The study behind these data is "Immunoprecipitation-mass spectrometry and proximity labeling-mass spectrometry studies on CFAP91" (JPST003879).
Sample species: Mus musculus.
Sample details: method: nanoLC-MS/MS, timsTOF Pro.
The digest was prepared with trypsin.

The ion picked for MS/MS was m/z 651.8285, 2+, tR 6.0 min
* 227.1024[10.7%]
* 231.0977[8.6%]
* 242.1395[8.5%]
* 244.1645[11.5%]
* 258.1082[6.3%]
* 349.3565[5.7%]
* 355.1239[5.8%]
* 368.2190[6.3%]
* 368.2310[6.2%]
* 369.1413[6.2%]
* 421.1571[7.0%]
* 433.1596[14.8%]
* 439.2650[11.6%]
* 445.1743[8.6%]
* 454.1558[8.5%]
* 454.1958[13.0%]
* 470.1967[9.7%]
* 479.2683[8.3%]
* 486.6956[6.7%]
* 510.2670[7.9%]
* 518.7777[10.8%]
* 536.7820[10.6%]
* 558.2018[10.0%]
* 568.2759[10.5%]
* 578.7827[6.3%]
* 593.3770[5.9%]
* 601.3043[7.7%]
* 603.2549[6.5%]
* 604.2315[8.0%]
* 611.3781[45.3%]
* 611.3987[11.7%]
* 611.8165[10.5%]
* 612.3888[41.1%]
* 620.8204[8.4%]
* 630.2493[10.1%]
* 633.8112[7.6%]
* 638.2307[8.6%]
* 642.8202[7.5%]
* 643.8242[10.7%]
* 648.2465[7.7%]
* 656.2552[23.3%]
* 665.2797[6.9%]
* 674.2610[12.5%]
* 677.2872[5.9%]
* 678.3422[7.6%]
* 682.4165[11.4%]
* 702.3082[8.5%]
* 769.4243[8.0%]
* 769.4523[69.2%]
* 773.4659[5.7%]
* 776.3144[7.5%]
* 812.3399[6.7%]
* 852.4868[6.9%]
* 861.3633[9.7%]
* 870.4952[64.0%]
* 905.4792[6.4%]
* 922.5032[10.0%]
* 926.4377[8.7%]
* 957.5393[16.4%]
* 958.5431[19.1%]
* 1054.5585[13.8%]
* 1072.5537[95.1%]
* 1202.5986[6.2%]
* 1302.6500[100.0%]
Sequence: TEN[Deamidated]STSAPAAKPK
P(correct): 99%
PTMs: deamidation on N3 | Elemental formula: C54H91N15O22 | Theoretical neutral mass: 1301.6463 Da | Precursor error: -3.0 ppm | Matched intensity: 56% | Bond coverage: 9 of 12 | Residues the ladder does not order: P8-K11
Matched peaks:
* 227.1024[10.7%] [n/a]
* 231.0977[8.6%] [b2]
* 242.1395[8.5%] [n/a]
* 244.1645[11.5%] [y2]
* 258.1082[6.3%] [n/a]
* 349.3565[5.7%] [n/a]
* 355.1239[5.8%] [n/a]
* 368.2190[6.3%] [n/a]
* 368.2310[6.2%] [n/a]
* 369.1413[6.2%] [n/a]
* 421.1571[7.0%] [n/a]
* 433.1596[14.8%] [b4]
* 439.2650[11.6%] [n/a]
* 445.1743[8.6%] [n/a]
* 454.1558[8.5%] [n/a]
* 454.1958[13.0%] [n/a]
* 470.1967[9.7%] [n/a]
* 479.2683[8.3%] [y10++]
* 486.6956[6.7%] [n/a]
* 510.2670[7.9%] [n/a]
* 518.7777[10.8%] [n/a]
* 536.7820[10.6%] [y11++]
* 558.2018[10.0%] [n/a]
* 568.2759[10.5%] [n/a]
* 578.7827[6.3%] [b12++]
* 593.3770[5.9%] [n/a]
* 601.3043[7.7%] [y12++]
* 603.2549[6.5%] [n/a]
* 604.2315[8.0%] [n/a]
* 611.3781[45.3%] [y6]
* 611.3987[11.7%] [n/a]
* 611.8165[10.5%] [n/a]
* 612.3888[41.1%] [n/a]
* 620.8204[8.4%] [n/a]
* 630.2493[10.1%] [n/a]
* 633.8112[7.6%] [n/a]
* 638.2307[8.6%] [n/a]
* 642.8202[7.5%] [precursor-H2O++]
* 643.8242[10.7%] [n/a]
* 648.2465[7.7%] [n/a]
* 656.2552[23.3%] [n/a]
* 665.2797[6.9%] [n/a]
* 674.2610[12.5%] [b7-H2O]
* 677.2872[5.9%] [n/a]
* 678.3422[7.6%] [n/a]
* 682.4165[11.4%] [y7]
* 702.3082[8.5%] [n/a]
* 769.4243[8.0%] [n/a]
* 769.4523[69.2%] [y8]
* 773.4659[5.7%] [n/a]
* 776.3144[7.5%] [n/a]
* 812.3399[6.7%] [n/a]
* 852.4868[6.9%] [y9-H2O]
* 861.3633[9.7%] [n/a]
* 870.4952[64.0%] [y9]
* 905.4792[6.4%] [n/a]
* 922.5032[10.0%] [n/a]
* 926.4377[8.7%] [n/a]
* 957.5393[16.4%] [y10]
* 958.5431[19.1%] [y10 iso1]
* 1054.5585[13.8%] [y11-H2O]
* 1072.5537[95.1%] [y11]
* 1202.5986[6.2%] [n/a]
* 1302.6500[100.0%] [precursor]